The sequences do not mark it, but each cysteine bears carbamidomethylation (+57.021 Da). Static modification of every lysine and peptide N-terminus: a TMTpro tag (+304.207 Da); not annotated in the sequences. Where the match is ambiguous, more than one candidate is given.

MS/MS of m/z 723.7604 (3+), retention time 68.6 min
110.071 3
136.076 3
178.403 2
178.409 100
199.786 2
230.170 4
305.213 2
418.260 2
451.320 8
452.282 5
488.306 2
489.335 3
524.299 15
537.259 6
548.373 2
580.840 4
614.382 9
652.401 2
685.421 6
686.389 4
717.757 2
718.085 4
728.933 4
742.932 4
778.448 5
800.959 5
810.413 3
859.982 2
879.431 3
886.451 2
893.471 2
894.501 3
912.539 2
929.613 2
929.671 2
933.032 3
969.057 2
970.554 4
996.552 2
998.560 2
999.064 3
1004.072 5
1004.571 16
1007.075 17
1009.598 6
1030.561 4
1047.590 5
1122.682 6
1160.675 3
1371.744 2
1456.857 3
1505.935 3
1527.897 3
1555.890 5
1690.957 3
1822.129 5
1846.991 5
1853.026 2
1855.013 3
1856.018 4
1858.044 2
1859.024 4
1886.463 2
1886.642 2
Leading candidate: FLNRPDLPNLAYK
Confidence: 0.99
Lower-ranked matches: none in contention
Molecular formula: C89[13C]14H163N21[15N]4O25; Theoretical neutral mass: 2168.2603 Da; Precursor mass error: -0.4 ppm; Protein match: Palmitoyl-protein thioesterase ABHD10, mitochondrial (ABHD10, Q9NUJ1); Protein's organism: Homo sapiens; Neutral mass: 2168.259 Da; Residues whose order the peaks leave open: L2-R4, P5-D6
What each peak is:
mz,ion
524.299,b6 2+
614.382,y2
451.320,y1
1009.598,y6
685.421,y3
1122.682,y7
1555.890,b11
1047.590,b6
452.282,b1
778.448,b11 2+
718.085,p-NH3 3+
580.840,b7 2+
686.389,b9 2+
742.932,b10 2+
1030.561,b6-NH3
1160.675,b7
136.076,Imm-Y
1527.897,a11
305.213,cleaved tag
418.260,b4 2+
859.982,b12 2+
912.539,y5
717.757,p-H2O 3+

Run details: Sample species: Homo sapiens. Proteins were proteolysed with trypsin. Run on Orbitrap Fusion Lumos, fragmented with HCD.